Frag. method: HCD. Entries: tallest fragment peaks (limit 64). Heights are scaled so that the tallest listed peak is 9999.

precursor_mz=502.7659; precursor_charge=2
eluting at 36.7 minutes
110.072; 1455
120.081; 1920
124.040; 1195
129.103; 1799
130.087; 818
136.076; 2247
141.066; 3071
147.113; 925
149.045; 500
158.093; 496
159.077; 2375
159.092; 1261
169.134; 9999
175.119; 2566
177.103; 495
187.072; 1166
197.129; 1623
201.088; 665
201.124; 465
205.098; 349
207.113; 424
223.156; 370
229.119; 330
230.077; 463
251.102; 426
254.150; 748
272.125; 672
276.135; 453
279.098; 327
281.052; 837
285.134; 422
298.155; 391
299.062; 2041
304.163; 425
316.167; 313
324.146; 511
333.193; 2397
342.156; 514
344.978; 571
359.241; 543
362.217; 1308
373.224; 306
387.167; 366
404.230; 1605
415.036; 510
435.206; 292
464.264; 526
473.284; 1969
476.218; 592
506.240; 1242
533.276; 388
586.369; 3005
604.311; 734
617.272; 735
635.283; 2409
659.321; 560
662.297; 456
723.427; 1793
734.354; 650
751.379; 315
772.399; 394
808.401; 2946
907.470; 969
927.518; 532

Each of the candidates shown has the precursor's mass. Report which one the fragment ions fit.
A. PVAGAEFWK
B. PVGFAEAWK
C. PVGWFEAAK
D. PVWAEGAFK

It's B: PVGFAEAWK. Matched b and y ions stand at 5 for A, 10 for B, 6 for C and 4 for D.

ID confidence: very high, 99%
Fragment annotation:
ion	m/z
F immonium	120.081
y1-H2O	129.103
y1-NH3	130.087
y1	147.113
W immonium	159.092
a2	169.134
b2	197.129
b3	254.150
internal-AEA	272.125
internal-GFA	276.135
y2-NH3	316.167
y2	333.193
internal-EAW	387.167
y3	404.230
y4	533.276
y5	604.311
y6-NH3	734.354
y6	751.379
y7	808.401
y8	907.470